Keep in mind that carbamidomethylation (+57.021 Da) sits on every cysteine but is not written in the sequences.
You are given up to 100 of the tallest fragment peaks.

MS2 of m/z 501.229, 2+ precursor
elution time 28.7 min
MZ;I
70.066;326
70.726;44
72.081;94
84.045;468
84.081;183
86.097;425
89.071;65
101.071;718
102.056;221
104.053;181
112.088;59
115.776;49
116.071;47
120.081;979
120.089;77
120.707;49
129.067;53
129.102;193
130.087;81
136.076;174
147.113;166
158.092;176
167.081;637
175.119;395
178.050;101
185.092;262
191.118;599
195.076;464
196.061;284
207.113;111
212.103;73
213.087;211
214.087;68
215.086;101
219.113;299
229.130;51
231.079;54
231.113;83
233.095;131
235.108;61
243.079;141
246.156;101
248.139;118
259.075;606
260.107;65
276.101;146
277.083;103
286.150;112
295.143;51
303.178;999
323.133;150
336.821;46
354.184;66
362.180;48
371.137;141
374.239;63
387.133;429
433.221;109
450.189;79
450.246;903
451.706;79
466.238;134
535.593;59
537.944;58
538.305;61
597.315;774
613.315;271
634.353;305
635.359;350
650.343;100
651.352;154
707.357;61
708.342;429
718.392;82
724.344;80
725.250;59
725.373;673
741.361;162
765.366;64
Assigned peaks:
immonium E-H2O: 84.045
immonium Q: 101.071
a1+: 102.056
immonium M: 104.053
immonium R-NH3: 112.088
immonium F: 120.081
internal-GA: 129.067
y1-NH3+: 158.092
y1+: 175.119
b2-CH4SO+: 213.087
y2-NH3+: 229.130
y2+: 246.156
b2-H2O+: 259.075
internal-M(ox)Q: 276.101
b2+: 277.083
y3-NH3+: 286.150
internal-FF: 295.143
y3+: 303.178
b3-H2O+: 387.133
y4-NH3+: 433.221
y4+: 450.246
y5+: 597.315
y6-NH3+: 708.342
y6+: 725.373
Suggested sequence: EM(ox)QFFGAR (0.99)
PTMs: oxidation on M2
Elemental formula: C44H64N12O13S
Monoisotopic mass: 1000.4437 Da
Matched intensity: 52%
Bond coverage: 6 of 7
Source protein: Formate acetyltransferase (pflB, E6MHQ6)
Organism: Pseudoramibacter alactolyticus
Precursor neutral mass: 1000.443 Da
Order not shown by the fragments: E1-M2

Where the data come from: Species in the dataset: Anaerostipes caccae and Pseudoramibacter alactolyticus. Experimental condition: material: cells; time: mid-exponential phase. The proteins were cleaved with trypsin. The instrument was Q Exactive, and the fragmentation method was HCD.